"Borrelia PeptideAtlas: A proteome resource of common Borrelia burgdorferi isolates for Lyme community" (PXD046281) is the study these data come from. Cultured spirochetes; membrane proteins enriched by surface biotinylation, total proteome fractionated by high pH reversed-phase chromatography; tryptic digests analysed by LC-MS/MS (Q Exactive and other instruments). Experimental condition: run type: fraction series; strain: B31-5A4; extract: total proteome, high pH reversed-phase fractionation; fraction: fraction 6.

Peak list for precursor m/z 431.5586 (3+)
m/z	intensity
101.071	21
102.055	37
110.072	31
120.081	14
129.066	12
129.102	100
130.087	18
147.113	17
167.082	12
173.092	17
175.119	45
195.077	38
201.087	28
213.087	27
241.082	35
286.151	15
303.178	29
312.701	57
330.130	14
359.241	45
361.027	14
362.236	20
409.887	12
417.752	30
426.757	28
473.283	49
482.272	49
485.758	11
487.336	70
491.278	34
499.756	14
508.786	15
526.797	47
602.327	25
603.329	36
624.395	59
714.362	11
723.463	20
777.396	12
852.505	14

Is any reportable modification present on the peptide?
Yes: cyclisation to pyroglutamate on the N-terminus.

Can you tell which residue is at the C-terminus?
Arginine, i.e. R.

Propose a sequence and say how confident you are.
1) [-18.0106]-EEAEEVHKAIR (very high, 99%)

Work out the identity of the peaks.
y1+ (175.119), y3+ (359.241), y4+ (487.336), y5+ (624.395), y5++ (312.701), y6+ (723.463), y6++ (362.236), y7+ (852.505), y7++ (426.757), y8++ (491.278), y9++ (526.797), b2+ (241.082), y7-H2O++ (417.752), y8-H2O++ (482.272), a2+ (213.087), int(EA-CO) (173.092), int(EA) (201.087), int(EAE) (330.130), imm. E (102.055), imm. H (110.072)

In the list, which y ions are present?
y1, y3, y4, y5, y6, y7, y8 and y9.

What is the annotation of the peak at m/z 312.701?
Peak m/z 312.701 -> y5++: the last 5 residues (HKAIR), charge 2+.

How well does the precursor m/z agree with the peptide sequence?
The m/z calculates to 431.5580, so the error is +1.5 ppm.

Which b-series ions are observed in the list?
b2.